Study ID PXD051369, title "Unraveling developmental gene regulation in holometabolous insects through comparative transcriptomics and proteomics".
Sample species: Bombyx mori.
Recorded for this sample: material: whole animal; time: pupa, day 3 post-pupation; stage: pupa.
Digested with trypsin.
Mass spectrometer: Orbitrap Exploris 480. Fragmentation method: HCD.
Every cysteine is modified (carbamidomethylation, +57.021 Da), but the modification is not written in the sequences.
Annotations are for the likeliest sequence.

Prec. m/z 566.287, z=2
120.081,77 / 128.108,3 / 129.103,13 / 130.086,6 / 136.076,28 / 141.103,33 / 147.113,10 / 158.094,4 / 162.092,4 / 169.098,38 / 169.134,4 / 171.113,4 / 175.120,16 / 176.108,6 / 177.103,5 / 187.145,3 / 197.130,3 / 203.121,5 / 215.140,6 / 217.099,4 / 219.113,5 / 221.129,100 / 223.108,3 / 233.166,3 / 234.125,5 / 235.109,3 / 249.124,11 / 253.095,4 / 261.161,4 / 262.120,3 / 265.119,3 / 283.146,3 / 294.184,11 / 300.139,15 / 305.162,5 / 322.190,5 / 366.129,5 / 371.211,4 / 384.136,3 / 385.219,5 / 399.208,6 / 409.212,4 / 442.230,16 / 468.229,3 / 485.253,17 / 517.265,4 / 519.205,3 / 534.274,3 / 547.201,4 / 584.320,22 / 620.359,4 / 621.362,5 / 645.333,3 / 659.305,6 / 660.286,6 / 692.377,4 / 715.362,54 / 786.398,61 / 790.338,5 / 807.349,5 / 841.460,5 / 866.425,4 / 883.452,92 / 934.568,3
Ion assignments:
120.081 → immonium F
136.076 → immonium Y
141.103 → int. PA-CO
158.094 → y1-NH3
169.098 → int. PA
175.120 → y1
221.129 → a2
249.124 → b2
300.139 → int. PAM
305.162 → y2-NH3
322.190 → y2
399.208 → b4-H2O
442.230 → y7 2+
468.229 → y3-NH3
485.253 → y3
584.320 → y4
715.362 → y5
786.398 → y6
866.425 → y7-NH3
883.452 → y7
Top candidate: TFPAMVYFR [99%]
Modified residues: none; Share of listed intensity explained: 75%; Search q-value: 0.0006; Neutral mass: 1130.559 Da
Further peaks fit a co-eluting peptide: YMDHIFVMSYDFK (3+, m/z 565.92): y1 147.113, y2 294.184, y3 409.212, b4 547.201, y5 659.305, b5 660.286, b6 807.349